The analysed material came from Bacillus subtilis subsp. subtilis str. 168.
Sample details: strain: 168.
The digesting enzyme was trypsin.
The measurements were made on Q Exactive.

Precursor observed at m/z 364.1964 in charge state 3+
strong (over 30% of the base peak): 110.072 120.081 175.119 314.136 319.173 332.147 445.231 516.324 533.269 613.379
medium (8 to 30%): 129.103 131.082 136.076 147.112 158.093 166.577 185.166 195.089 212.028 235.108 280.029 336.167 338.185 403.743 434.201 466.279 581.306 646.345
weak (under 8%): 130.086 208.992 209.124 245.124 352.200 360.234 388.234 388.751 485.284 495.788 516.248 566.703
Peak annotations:
m/z 110.072: H immonium
m/z 158.093: y1-NH3
m/z 166.577: b3^2+
m/z 175.119: y1
m/z 195.089: b2
m/z 245.124: y2-NH3
m/z 314.136: b3-H2O
m/z 319.173: y3
m/z 332.147: b3
m/z 434.201: y4
m/z 445.231: b4
m/z 533.269: y5
Peptide candidates:
1. HGHILVDGSR: very high, 99%
Modifications: none; Formula: C46H75N17O14; Monoisotopic mass: 1089.5679 Da; Mass error: -0.5 ppm; Source protein: Small ribosomal subunit protein uS4 (rpsD, P21466); Position in protein: 116-125; Observed mass: 1089.567 Da; Specificity: one end was not made by the enzyme; Order not fixed by the main ion series: H1-G2, G8-S9